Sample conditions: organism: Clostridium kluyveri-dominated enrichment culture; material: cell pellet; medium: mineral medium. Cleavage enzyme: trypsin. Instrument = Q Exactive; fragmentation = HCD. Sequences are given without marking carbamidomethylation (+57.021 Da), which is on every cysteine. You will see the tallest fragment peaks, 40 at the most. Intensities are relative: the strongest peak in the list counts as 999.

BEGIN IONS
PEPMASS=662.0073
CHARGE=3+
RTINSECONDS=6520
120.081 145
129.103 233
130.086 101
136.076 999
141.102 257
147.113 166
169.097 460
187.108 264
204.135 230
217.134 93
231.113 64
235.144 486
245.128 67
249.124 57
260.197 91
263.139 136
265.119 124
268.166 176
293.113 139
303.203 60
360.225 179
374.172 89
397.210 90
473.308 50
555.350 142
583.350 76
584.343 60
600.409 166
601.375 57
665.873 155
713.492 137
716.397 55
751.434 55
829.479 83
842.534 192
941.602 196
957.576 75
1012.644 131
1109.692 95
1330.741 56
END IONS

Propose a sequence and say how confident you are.
VYEFDPFEKLDQIGVGK
Reliability: 0.99

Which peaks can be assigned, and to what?
120.08,immonium F
129.10,y_1-H2O
130.09,y_1-NH3
136.08,immonium Y
147.11,y_1
187.11,y_2-NH3
204.14,y_2
235.14,a_2
245.13,b_2-H2O
263.14,b_2
265.12,int YE-CO
293.11,int YE
303.20,y_3
360.23,y_4
374.17,b_3-H2O
473.31,y_5
584.34,y_6-NH3
665.87,y_12^2+
716.40,y_7
829.48,y_8
957.58,y_9
1330.74,y_12

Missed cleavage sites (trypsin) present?
Missed cleavage count: 1; located after K9.

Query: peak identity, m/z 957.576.
m/z 957.576 is y_9: the last 9 residues (KLDQIGVGK), charge 1+.

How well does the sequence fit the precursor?
The error is +0.6 ppm, given a calculated m/z of 662.0069.

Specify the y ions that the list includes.
y1, y2, y3, y4, y5, y7, y8, y9 and y12.